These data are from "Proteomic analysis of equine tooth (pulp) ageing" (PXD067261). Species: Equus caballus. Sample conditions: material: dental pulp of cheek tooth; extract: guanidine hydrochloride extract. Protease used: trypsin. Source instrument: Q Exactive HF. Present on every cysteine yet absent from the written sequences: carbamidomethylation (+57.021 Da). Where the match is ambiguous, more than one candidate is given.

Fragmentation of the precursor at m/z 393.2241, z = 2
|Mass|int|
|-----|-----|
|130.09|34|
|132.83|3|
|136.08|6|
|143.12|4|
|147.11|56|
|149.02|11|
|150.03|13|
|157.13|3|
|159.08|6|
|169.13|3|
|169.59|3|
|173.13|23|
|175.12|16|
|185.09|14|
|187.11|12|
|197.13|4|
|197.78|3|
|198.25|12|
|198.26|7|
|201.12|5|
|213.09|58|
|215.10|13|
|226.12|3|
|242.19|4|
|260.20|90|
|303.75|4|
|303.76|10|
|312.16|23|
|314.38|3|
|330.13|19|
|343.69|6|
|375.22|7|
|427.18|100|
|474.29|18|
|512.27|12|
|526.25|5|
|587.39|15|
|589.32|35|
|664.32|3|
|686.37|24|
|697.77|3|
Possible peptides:
1) VPDVDIK [99%]
Elemental formula: C35H60N8O12
Monoisotopic mass: 784.4331 Da
Error: +0.7 ppm
Explained intensity: 76%
Bond coverage: 6 of 6
Protein's organism: Equus caballus
Residues whose order the peaks leave open: none
Annotation: PDVD internal (427.18), y2 (260.20), PD internal (213.09), y1 (147.11), y5 (589.32), y1-NH3 (130.09), y6 (686.37), b3 (312.16), DVD internal (330.13), y4 (474.29), PD-CO internal (185.09), DV internal (215.10), DV-CO internal (187.11), y3 (375.22), y6^2+ (343.69), b5 (526.25), y2-H2O (242.19), b2 (197.13), a2 (169.13)